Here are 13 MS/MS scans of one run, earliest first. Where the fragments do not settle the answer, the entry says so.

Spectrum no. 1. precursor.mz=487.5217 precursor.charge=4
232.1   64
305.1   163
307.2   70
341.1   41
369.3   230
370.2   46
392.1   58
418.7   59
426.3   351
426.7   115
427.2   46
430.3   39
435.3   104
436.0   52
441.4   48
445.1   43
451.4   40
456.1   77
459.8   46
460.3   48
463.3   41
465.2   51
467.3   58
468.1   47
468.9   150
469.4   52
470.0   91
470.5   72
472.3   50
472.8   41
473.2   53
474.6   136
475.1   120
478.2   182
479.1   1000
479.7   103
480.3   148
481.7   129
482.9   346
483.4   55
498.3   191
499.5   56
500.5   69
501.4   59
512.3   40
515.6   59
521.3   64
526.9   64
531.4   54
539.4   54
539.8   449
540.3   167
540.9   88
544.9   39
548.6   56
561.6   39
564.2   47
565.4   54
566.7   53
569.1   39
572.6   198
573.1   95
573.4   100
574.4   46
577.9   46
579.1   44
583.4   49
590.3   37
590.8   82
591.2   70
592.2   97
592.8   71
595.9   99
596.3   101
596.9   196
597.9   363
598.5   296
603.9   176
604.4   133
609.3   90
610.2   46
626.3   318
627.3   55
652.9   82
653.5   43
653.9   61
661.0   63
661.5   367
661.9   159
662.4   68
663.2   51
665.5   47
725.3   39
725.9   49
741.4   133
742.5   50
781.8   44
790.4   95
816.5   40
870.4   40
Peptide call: [+304.2071]-K[+304.2071]NLNQDQEHGR
Assignment confidence: near certain, 99%
Monoisotopic mass: 1946.0579 Da; Precursor mass error: -0.1 ppm; Intensity explained: 26%; Bond coverage: 6 of 10
Annotation: y2 (232.1) | y3 (369.3) | y4 (498.3) | y5 (626.3) | y6 (741.4) | y7^2+ (435.3) | b5^2+ (603.9) | b6^2+ (661.5) | b8^2+ (790.4) | y4-H2O (480.3) | b2^2+ or y7-H2O^2+ (426.3) | b4^2+ or y9-H2O^2+ (539.8) | y3 isotope (370.2) | y5 isotope (627.3) | y6 isotope (742.5)

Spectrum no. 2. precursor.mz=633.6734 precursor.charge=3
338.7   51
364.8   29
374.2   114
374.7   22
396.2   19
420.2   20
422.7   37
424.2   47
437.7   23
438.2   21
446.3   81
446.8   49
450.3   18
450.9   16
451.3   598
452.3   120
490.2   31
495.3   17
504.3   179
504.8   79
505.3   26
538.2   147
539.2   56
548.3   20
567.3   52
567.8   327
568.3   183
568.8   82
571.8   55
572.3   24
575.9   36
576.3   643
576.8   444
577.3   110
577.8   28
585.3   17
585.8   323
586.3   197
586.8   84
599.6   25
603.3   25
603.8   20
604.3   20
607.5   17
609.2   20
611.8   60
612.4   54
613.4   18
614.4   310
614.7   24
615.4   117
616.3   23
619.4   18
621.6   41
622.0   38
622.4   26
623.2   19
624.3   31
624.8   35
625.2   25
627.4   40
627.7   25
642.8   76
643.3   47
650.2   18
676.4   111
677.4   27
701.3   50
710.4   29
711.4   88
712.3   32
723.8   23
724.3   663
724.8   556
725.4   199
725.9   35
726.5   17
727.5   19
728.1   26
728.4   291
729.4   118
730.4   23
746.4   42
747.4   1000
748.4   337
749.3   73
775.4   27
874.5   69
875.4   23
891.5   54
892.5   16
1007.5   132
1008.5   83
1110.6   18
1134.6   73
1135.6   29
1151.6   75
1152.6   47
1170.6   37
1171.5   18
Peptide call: [+304.2071]-DQQAPYYNYK[+304.2071] selected as M+1
Assignment confidence: near certain, 99%
Monoisotopic mass: 1896.9867 Da; Intensity explained: 56%; Bond coverage: 9 of 9
Annotation: y1 (451.3) | y2 (614.4) | y3 (728.4) | y4 (891.5) | y4^2+ (446.3) | y6 (1151.6) | y6^2+ (576.3) | y7^2+ (611.8) | b1 (420.2) | b2 (548.3) | b3 (676.4) | b4 (747.4) | b4^2+ (374.2) | b5^2+ (422.7) | b6 (1007.5) | b6^2+ (504.3) | b7 (1170.6) | b7^2+ (585.8) | b8^2+ (642.8) | b9^2+ (724.3) | y3-H2O (710.4) | y3-NH3 (711.4) | y4-NH3 (874.5) | y1 isotope (452.3) | b3 isotope (677.4) | y3-NH3 isotope (712.3) | b4 isotope (748.4) | y4-NH3 isotope (875.4) | y4 isotope (892.5) | b6 isotope (1008.5) | b7 isotope (1171.5)

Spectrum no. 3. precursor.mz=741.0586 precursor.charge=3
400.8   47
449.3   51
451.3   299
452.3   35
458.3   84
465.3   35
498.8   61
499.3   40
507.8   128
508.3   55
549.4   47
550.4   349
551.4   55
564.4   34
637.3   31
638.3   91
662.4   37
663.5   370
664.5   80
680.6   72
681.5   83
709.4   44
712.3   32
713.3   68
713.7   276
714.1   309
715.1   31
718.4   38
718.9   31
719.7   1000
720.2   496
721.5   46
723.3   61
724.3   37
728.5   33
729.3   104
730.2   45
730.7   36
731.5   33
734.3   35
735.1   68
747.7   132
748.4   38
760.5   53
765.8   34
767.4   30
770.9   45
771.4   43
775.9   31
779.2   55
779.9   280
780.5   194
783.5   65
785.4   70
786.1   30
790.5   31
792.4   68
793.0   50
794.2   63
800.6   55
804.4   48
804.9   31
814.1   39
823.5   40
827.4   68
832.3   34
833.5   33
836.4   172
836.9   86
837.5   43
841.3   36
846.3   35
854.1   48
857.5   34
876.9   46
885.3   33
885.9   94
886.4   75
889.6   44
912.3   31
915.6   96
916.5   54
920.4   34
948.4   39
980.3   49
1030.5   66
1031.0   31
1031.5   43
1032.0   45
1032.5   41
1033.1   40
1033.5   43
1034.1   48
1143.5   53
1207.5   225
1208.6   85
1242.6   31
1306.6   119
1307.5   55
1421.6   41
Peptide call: [+304.2071]-AFDM[+15.9949]YSGDVN[+0.9840]HLVK[+304.2071]
Assignment confidence: near certain, 99%
Monoisotopic mass: 2220.1382 Da; Precursor mass error: +7.1 ppm; Intensity explained: 35%; Bond coverage: 9 of 13
Annotation: y1 (451.3) | y2 (550.4) | y3 (663.5) | y4 (800.6) | y5 (915.6) | y5^2+ (458.3) | y6^2+ (507.8) | y9^2+ (637.3) | y10^2+ (718.9) | y11^2+ (792.4) | b3 (638.3) | b4 (785.4) | b5 (948.4) | b8 (1207.5) | b9 (1306.6) | b10 (1421.6) | b11^2+ (779.9) | b12^2+ (836.4) | b13^2+ (885.9) | b4-H2O (767.4) | y1 isotope (452.3) | y2 isotope (551.4) | y3 isotope (664.5) | y5 isotope (916.5) | b8 isotope (1208.6) | b9 isotope (1307.5)

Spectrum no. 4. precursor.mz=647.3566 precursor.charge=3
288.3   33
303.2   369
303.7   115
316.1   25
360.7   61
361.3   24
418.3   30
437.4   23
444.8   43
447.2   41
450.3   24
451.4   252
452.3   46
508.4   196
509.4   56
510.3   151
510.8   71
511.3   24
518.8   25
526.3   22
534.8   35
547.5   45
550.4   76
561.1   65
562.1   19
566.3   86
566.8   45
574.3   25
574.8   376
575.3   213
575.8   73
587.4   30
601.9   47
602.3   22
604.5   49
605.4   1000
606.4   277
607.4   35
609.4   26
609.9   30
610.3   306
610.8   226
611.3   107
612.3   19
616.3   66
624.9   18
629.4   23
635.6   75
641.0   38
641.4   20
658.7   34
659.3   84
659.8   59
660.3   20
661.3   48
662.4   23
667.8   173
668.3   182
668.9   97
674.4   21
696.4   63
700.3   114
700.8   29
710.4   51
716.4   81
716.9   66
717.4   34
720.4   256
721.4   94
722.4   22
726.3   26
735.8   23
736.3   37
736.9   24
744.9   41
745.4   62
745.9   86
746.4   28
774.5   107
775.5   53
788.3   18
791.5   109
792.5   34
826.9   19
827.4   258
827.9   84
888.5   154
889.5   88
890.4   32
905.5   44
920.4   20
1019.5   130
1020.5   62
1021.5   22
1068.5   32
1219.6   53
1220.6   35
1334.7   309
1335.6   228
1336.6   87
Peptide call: [+304.2071]-IENLNMEADPGK[+304.2071] selected as M+1
Assignment confidence: near certain, 99%
Monoisotopic mass: 1938.0378 Da; Intensity explained: 59%; Bond coverage: 10 of 11
Annotation: y1 (451.4) | y2 (508.4) | y3 (605.4) | y3^2+ (303.2) | y4 (720.4) | y5 (791.5) | y6 (920.4) | y7^2+ (526.3) | b1 (418.3) | b2 (547.5) | b4 (774.5) | b5 (888.5) | b6 (1019.5) | b6^2+ (510.3) | b7^2+ (574.8) | b8 (1219.6) | b8^2+ (610.3) | b9 (1334.7) | b9^2+ (667.8) | b10^2+ (716.4) | b11^2+ (744.9) | y3-H2O (587.4) | b9-H2O^2+ or b9-NH3^2+ (659.3) | y1 isotope (452.3) | y2 isotope (509.4) | y3 isotope (606.4) | y4 isotope (721.4) | b4 isotope (775.5) | y5 isotope (792.5) | b5 isotope (889.5) | b6 isotope (1020.5) | b8 isotope (1220.6) | b9 isotope (1335.6)

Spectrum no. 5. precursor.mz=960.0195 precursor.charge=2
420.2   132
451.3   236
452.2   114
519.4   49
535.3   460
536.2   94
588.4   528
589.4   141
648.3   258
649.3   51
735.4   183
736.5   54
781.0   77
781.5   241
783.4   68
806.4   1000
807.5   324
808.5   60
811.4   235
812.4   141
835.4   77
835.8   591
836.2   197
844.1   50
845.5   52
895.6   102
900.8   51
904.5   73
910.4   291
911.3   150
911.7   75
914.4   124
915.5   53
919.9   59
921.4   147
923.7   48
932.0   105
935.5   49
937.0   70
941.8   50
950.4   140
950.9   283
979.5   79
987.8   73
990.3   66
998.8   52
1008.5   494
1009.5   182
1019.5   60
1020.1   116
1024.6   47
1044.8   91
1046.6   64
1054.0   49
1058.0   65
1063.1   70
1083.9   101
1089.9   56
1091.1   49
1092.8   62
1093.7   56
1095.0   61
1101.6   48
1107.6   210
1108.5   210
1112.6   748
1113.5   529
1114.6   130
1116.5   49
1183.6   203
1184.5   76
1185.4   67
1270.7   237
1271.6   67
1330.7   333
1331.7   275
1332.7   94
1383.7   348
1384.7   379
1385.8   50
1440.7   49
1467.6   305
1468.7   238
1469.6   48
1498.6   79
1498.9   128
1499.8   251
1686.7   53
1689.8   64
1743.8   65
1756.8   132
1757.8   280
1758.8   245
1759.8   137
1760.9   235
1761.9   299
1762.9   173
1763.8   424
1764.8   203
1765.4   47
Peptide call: [+304.2071]-DDLYVSDAFHK[+304.2071] selected as M+1
Assignment confidence: near certain, 99%
Monoisotopic mass: 1917.0129 Da; Intensity explained: 57%; Bond coverage: 10 of 10; From protein: Antithrombin-III (SERPINC1, A0N066); Position in protein: 392-402
Annotation: y1 (451.3) | y2 (588.4) | y3 (735.4) | y4 (806.4) | y5 (921.4) | y6 (1008.5) | y7 (1107.6) | y8 (1270.7) | y9 (1383.7) | y10 (1498.9) | b1 (420.2) | b2 (535.3) | b3 (648.3) | b4 (811.4) | b5 (910.4) | b7 (1112.6) | b8 (1183.6) | b9 (1330.7) | b10 (1467.6) | y5-NH3 (904.5) | b6-H2O (979.5) | a4 (783.4) | prec-H2O^2+ (950.4) | b2 isotope (536.2) | y2 isotope (589.4) | b3 isotope (649.3) | y3 isotope (736.5) | y4 isotope (807.5) | b4 isotope (812.4) | b5 isotope (911.3) | y6 isotope (1009.5) | b7 isotope (1113.5) | b8 isotope (1184.5) | y8 isotope (1271.6) | b9 isotope (1331.7) | y9 isotope (1384.7) | b10 isotope (1468.7)

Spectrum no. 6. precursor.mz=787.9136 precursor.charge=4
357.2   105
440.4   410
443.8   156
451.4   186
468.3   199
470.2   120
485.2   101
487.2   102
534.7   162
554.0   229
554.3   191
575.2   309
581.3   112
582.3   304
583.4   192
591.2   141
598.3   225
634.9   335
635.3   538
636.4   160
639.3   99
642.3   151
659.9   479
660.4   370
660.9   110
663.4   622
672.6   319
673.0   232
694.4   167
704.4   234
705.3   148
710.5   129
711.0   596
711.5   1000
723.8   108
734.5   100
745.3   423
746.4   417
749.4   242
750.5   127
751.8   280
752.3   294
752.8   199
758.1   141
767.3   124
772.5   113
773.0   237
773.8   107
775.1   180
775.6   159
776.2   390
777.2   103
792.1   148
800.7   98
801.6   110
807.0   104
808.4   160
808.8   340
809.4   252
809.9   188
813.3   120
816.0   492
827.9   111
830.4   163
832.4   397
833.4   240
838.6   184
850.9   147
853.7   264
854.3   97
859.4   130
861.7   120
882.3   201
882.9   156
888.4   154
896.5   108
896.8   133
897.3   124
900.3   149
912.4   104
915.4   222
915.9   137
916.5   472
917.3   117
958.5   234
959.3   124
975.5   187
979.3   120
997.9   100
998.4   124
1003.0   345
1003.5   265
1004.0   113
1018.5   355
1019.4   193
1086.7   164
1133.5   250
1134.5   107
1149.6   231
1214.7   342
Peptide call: [+304.2071]-YPALHK[+304.2071]PEN[+0.9840]QDIDWGALEGETR
Assignment confidence: likely, 80%
Not ruled out: [+304.2071]-YPALHK[+304.2071]PENQ[+0.9840]DIDWGALEGETR, long shot, 10%; [+304.2071]-YPALHK[+304.2071]PENQDIDWGALEGETR selected as M+1, long shot, 5%
Annotation (top candidate): y5 (591.2) | y6 (704.4) | y7 (775.6) | y8 (832.4) | y9 (1018.5) | y10 (1133.5) | y13^2+ (745.3) | b1 (468.3) | b4 (749.4) | b6^2+ (659.9) | b11^3+ (635.3) | b16^3+ (816.0) | a1 (440.4) | b4 isotope (750.5) | y8 isotope (833.4) | y9 isotope (1019.4) | y10 isotope (1134.5)

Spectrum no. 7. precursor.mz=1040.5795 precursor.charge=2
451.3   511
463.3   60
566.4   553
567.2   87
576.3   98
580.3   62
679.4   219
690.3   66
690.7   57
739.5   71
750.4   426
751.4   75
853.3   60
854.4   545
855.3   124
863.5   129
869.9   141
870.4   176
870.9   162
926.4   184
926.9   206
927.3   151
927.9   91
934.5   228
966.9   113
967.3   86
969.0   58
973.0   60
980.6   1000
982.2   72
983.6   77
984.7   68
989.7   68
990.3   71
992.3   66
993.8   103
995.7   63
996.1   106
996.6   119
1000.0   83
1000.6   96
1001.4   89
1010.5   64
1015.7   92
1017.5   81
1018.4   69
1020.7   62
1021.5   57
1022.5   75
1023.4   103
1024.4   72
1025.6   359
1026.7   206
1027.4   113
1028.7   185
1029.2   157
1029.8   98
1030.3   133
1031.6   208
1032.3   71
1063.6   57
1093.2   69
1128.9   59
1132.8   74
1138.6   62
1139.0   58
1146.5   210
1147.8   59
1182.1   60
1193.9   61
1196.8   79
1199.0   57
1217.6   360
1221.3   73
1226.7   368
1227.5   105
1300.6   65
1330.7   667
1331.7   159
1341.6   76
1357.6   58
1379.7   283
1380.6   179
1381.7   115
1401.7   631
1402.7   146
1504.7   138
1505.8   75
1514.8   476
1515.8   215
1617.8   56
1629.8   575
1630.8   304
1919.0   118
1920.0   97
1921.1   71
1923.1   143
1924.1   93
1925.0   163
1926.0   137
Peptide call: [+304.2071]-GTIYDYEAIALN[+0.9840]K[+304.2071]
Assignment confidence: near certain, 99%
Monoisotopic mass: 2079.1385 Da; Precursor mass error: +2.8 ppm; Intensity explained: 50%; Bond coverage: 11 of 12
Annotation: y1 (451.3) | y2 (566.4) | y3 (679.4) | y4 (750.4) | y5 (863.5) | y6 (934.5) | y7 (1063.6) | y8 (1226.7) | y9 (1341.6) | y10 (1504.7) | y11 (1617.8) | b2 (463.3) | b3 (576.3) | b4 (739.5) | b5 (854.4) | b6 (1017.5) | b7 (1146.5) | b8 (1217.6) | b9 (1330.7) | b10 (1401.7) | b11 (1514.8) | b12 (1629.8) | prec-H2O^2+ (1031.6) | y2 isotope (567.2) | y4 isotope (751.4) | b5 isotope (855.3) | y8 isotope (1227.5) | b9 isotope (1331.7) | b10 isotope (1402.7) | y10 isotope (1505.8) | b11 isotope (1515.8) | b12 isotope (1630.8)

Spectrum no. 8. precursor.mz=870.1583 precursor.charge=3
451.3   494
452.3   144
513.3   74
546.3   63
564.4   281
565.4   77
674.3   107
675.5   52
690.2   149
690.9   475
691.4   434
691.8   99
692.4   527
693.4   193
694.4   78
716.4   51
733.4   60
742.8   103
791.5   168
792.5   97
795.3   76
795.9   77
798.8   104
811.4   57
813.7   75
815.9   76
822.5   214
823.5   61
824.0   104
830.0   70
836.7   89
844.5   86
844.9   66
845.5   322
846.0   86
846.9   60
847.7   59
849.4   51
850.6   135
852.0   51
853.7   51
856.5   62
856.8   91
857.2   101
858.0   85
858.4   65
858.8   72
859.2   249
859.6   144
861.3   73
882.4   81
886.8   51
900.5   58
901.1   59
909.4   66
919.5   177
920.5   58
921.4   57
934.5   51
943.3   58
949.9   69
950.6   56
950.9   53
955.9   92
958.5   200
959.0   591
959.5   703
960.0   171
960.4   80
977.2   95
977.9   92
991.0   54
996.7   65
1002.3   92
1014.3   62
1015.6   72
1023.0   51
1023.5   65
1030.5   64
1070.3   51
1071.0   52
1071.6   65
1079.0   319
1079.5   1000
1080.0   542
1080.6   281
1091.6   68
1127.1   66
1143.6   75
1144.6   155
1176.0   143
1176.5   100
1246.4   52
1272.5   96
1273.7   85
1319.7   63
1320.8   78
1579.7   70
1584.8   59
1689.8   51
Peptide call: [+304.2071]-LQGLQEGLESDDVQVQIK[+304.2071] selected as M+1
Assignment confidence: likely, 80%
Not ruled out: another sequence or form, long shot, 20%
Annotation: y1 (451.3) | y2 (564.4) | y3 (692.4) | y4 (791.5) | y5 (919.5) | y13^2+ (882.4) | b2 (546.3) | b4 (716.4) | b5 (844.5) | b7 (1030.5) | b8 (1143.6) | b12^2+ (795.3) | b13^2+ (844.9) | b15^2+ (959.0) | b17^2+ (1079.5) | y1 isotope (452.3) | y2 isotope (565.4) | y3 isotope (693.4) | y4 isotope (792.5) | y5 isotope (920.5)

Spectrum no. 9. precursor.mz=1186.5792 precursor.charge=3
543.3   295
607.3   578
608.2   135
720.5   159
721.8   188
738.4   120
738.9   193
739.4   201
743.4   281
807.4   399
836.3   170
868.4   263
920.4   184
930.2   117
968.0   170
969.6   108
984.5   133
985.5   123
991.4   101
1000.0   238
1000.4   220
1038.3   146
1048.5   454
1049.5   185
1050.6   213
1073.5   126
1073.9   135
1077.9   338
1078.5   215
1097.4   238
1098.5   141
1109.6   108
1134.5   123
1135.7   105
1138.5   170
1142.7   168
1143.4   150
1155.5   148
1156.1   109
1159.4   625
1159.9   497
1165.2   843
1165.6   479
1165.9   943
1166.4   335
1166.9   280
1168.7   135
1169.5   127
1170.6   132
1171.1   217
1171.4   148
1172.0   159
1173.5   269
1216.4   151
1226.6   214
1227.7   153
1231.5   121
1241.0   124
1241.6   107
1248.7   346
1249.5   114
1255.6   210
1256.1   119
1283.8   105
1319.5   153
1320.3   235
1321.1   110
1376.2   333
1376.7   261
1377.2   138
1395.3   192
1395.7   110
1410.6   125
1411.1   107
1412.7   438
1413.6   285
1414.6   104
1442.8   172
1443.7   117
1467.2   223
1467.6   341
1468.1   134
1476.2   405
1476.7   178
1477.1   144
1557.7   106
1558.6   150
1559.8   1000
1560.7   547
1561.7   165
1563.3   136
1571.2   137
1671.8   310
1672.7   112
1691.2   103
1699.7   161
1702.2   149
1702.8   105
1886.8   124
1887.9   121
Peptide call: [+304.2071]-LTGYETQEGEFPMVNN[+0.9840]GHTVQISLPSTM[+15.9949]R
Assignment confidence: very likely, 95%
Monoisotopic mass: 3556.7139 Da; Precursor mass error: +0.5 ppm; Intensity explained: 40%; Bond coverage: 16 of 28; From protein: Carbonic anhydrase (CA6, F7GGG0); Position in protein: 72-100
Annotation: y5 (607.3) | y6 (720.5) | y7 (807.4) | y8 (920.4) | y9 (1048.5) | y11 (1248.7) | y13 (1442.8) | y13^2+ (721.8) | y14 (1557.7) | y15 (1671.8) | y18^2+ (1000.0) | y19^2+ (1073.5) | b4 (739.4) | b5 (868.4) | b6 (969.6) | b8 (1226.6) | b9 (1283.8) | b10 (1412.7) | b11 (1559.8) | b18^2+ (1155.5) | b20^2+ (1256.1) | b22^2+ (1376.2) | b24^2+ (1476.2) | b17-H2O^2+ (1077.9) | b24-H2O^2+ (1467.2) | y25^2+ or b23-H2O^2+ (1410.6) | y5 isotope (608.2) | y9 isotope (1049.5) | b8 isotope (1227.7) | y11 isotope (1249.5) | b10 isotope (1413.6) | y13 isotope (1443.7) | b11 isotope (1560.7) | y15 isotope (1672.7)

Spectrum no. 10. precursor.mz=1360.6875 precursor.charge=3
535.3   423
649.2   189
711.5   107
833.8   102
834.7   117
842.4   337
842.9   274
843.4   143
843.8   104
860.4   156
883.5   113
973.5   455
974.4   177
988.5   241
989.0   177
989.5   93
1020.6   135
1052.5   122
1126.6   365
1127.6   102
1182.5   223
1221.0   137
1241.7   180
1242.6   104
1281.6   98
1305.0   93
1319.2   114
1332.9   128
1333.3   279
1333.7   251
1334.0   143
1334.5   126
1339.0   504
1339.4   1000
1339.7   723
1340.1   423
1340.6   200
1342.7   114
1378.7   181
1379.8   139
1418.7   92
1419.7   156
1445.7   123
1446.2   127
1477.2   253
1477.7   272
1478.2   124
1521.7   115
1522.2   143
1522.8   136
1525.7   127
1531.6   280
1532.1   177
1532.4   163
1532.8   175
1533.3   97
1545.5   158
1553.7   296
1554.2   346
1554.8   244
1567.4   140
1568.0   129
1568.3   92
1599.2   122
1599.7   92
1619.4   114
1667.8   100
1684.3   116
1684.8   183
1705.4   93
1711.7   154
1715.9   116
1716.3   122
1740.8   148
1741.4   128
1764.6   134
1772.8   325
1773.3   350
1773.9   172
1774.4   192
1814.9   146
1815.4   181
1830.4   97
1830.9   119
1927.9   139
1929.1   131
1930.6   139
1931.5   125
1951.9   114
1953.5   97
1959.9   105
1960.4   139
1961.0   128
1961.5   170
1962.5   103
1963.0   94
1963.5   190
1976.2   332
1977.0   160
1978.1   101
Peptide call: [+304.2071]-DDNPN[+0.9840]LPPLVRPEVDVM[+15.9949]C[+57.0215]TAFHDNEATFLK[+304.2071]
Assignment confidence: long shot, 25%
Not ruled out: [+304.2071]-DDNPNLPPLVRPEVDVM[+15.9949]C[+57.0215]TAFHDNEATFLK[+304.2071] selected as M+1, long shot, 10%; [+304.2071]-DDN[+0.9840]PNLPPLVRPEVDVM[+15.9949]C[+57.0215]TAFHDNEATFLK[+304.2071], long shot, 5%; another sequence or form, toss-up, 60%
Annotation (top candidate): y3 (711.5) | y5 (883.5) | y7 (1126.6) | y8 (1241.7) | y9 (1378.7) | y10 (1525.7) | y15^2+ (1052.5) | y24^2+ (1554.2) | y26^2+ (1667.8) | y27^2+ (1716.3) | y28^2+ (1773.3) | y29^2+ (1830.9) | b2 (535.3) | b3 (649.2) | b9 (1281.6) | b15^2+ (989.0) | b23^2+ (1477.7) | b25^2+ (1599.2) | b29^2+ (1815.4) | y7 isotope (1127.6) | y9 isotope (1379.8)

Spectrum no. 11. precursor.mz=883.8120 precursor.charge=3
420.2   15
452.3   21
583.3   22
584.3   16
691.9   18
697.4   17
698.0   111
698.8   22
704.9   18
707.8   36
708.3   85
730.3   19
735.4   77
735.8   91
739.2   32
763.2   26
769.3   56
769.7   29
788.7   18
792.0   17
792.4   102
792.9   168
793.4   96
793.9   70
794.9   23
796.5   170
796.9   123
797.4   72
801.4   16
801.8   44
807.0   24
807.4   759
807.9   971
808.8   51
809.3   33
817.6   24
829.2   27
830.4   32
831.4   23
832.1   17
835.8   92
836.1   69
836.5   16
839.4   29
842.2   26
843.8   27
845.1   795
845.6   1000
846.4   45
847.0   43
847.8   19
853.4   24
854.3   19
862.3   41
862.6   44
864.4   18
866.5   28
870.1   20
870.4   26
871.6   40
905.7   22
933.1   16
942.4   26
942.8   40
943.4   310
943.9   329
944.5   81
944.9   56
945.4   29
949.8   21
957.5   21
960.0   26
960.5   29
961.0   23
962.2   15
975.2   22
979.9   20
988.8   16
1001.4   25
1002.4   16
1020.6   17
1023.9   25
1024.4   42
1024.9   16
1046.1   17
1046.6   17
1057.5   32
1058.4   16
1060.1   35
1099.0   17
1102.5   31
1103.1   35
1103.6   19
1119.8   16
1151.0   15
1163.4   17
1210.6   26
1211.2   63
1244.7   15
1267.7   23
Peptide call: [+304.2071]-DGK[+304.2071]LHFGIDPDDTAITDLP selected as M+1
Assignment confidence: near certain, 99%
Monoisotopic mass: 2647.3990 Da; Intensity explained: 27%; Bond coverage: 6 of 18; From protein: Isoaspartyl peptidase/L-asparaginase (ASRGL1, F6SYY2); Position in protein: 290-308
Annotation: y9 (960.5) | y10 (1057.5) | y16^2+ (870.4) | b9^2+ (796.5) | b10^2+ (845.1) | b14^3+ (698.0) | b15^3+ (735.8) | b17^2+ (1210.6) | b17^3+ (807.4) | y10 isotope (1058.4)

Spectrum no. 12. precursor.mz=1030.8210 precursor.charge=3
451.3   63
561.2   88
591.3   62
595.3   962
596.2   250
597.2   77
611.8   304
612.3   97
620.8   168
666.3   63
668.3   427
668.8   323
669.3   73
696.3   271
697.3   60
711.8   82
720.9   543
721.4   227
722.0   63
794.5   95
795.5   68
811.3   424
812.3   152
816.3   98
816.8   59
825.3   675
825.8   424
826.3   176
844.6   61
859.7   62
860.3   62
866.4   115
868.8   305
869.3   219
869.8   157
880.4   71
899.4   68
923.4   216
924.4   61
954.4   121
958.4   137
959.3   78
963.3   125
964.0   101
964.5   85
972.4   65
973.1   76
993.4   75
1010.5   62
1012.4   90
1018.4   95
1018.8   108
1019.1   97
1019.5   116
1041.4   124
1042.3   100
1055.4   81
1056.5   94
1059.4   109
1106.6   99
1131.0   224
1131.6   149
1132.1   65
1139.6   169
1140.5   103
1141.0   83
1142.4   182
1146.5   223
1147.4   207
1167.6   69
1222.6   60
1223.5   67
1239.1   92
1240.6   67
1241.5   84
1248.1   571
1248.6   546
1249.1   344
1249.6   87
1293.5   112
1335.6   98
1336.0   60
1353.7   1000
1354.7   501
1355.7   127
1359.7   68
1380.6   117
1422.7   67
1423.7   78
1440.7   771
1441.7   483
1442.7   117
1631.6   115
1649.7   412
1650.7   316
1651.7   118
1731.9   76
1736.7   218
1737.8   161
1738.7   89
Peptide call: [+304.2071]-ITFQESETLSPGDSFSTFDTPYC[+57.0215]R selected as M+1
Assignment confidence: near certain, 99%
Monoisotopic mass: 3088.4296 Da; Intensity explained: 60%; Bond coverage: 16 of 23; From protein: Omega-amidase NIT2 (NIT2, A0A1D5QLX2); Position in protein: 128-151
Annotation: y4 (595.3) | y5 (696.3) | y6 (811.3) | y7 (958.4) | y8 (1059.4) | y9 (1146.5) | y10 (1293.5) | y11 (1380.6) | y14 (1649.7) | y14^2+ (825.3) | y15 (1736.7) | y15^2+ (868.8) | b3 (666.3) | b4 (794.5) | b5 (923.4) | b6 (1010.5) | b7 (1139.6) | b8 (1240.6) | b9 (1353.7) | b10 (1440.7) | b10^2+ (720.9) | b14^2+ (899.4) | b15^2+ (972.4) | b20^2+ (1248.1) | y8-H2O (1041.4) | y14-H2O (1631.6) | y14-H2O^2+ (816.3) | b6-NH3 (993.4) | b8-H2O (1222.6) | b8-NH3 (1223.5) | b9-H2O (1335.6) | b10-H2O (1422.7) | b10-NH3 (1423.7) | b18-H2O^2+ (1131.0) | b20-H2O^2+ (1239.1) | y4 isotope (596.2) | y5 isotope (697.3) | y6 isotope (812.3) | b5 isotope (924.4) | y7 isotope (959.3) | y8-H2O isotope (1042.3) | b7 isotope (1140.5) | b9 isotope (1354.7) | b10 isotope (1441.7) | y14 isotope (1650.7) | y15 isotope (1737.8)

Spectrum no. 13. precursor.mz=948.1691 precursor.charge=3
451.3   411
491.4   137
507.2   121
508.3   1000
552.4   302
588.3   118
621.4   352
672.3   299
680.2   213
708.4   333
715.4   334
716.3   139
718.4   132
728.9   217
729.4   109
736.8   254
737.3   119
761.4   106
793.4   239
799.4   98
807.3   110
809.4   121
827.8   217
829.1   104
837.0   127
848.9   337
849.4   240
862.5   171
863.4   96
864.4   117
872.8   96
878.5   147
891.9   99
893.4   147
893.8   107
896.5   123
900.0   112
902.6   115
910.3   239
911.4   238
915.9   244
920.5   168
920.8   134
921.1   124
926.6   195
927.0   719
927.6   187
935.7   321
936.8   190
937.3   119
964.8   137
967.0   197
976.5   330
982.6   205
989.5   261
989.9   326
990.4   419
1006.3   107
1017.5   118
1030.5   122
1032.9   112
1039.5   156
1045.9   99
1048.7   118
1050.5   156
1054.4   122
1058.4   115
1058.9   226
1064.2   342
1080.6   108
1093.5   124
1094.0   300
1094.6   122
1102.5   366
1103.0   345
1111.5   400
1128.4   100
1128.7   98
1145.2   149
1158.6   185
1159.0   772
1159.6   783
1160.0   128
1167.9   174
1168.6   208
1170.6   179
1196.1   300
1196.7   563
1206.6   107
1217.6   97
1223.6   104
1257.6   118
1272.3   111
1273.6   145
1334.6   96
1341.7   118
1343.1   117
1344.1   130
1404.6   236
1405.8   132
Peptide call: [+304.2071]-M[+15.9949]VN[+0.9840]GQEELHIISMETTSIGK[+304.2071]
Assignment confidence: likely, 75%
Not ruled out: [+304.2071]-MVNGQ[+0.9840]EELHIISM[+15.9949]ETTSIGK[+304.2071], long shot, 10%; [+304.2071]-M[+15.9949]VNGQ[+0.9840]EELHIISMETTSIGK[+304.2071], long shot, 5%
The site of the modification is ambiguous.
Annotation (top candidate): y1 (451.3) | y2 (508.3) | y3 (621.4) | y4 (708.4) | y5 (809.4) | y7 (1039.5) | y8 (1170.6) | y9 (1257.6) | b10^2+ (736.8) | b11^2+ (793.4) | b12^2+ (837.0) | b13^2+ (902.6) | b14^2+ (967.0) | b15^2+ (1017.5) | b17^2+ (1111.5) | b17-H2O^2+ (1102.5) | b18-H2O^2+ (1159.0)

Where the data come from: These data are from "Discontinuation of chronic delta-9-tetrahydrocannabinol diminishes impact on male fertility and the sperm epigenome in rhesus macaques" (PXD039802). In terms of species, the sample is from Macaca mulatta. Peptides were produced with trypsin as the protease. The spectra were recorded on Orbitrap Fusion. Fragment masses are of low resolution, good to about 0.5 m/z.